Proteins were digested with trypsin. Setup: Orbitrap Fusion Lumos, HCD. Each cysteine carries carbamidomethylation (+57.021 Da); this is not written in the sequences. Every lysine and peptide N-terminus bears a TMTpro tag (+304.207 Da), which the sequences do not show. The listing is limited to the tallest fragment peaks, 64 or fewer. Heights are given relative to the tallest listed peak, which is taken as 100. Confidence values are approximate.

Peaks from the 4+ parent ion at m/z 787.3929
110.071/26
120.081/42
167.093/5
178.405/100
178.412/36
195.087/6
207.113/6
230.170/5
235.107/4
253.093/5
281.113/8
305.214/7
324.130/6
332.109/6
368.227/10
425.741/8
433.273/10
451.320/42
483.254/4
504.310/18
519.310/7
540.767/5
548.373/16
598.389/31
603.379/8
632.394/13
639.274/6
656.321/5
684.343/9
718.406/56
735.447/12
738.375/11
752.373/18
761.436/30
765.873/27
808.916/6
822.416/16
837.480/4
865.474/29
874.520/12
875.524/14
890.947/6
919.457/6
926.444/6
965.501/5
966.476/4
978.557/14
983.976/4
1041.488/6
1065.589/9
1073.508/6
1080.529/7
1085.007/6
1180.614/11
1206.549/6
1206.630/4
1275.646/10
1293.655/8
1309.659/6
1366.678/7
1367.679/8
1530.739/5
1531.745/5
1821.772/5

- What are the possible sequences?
  QAVDFLSN[+0.9840]EGHIYSTVDDDHFK (99%)

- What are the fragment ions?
  110.07 = imm. H, 120.08 = imm. F, 167.09 = internal-GH-CO, 195.09 = internal-GH, 253.09 = internal-DH, 305.21 = tag ion, 324.13 = internal-EGH, 332.11 = internal-SN[+0.9840]E, 368.23 = y3++, 425.74 = y4++, 433.27 = b1+, 451.32 = y1+, 483.25 = y5++, 504.31 = b2+, 540.77 = y6++, 598.39 = y2+, 603.38 = b3+, 656.32 = y14+++, 684.34 = y9++, 718.41 = b4+, 735.45 = y3+, 752.37 = b11++, 765.87 = y10++, 808.92 = b12++, 822.42 = y11++, 837.48 = a5+, 865.47 = b5+, 890.95 = y12++, 919.46 = y13++, 965.50 = y5+, 978.56 = b6+, 983.98 = y14++, 1041.49 = y15++, 1065.59 = b7+, 1080.53 = y6+, 1085.01 = y16++, 1180.61 = b8+, 1309.66 = b9+, 1366.68 = b10+, 1367.68 = y9+, 1530.74 = y10+, 1531.75 = y10+ isotope

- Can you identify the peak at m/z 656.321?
  It is y14+++ at m/z 656.321: the last 14 residues (EGHIYSTVDDDHFK), charge 3+.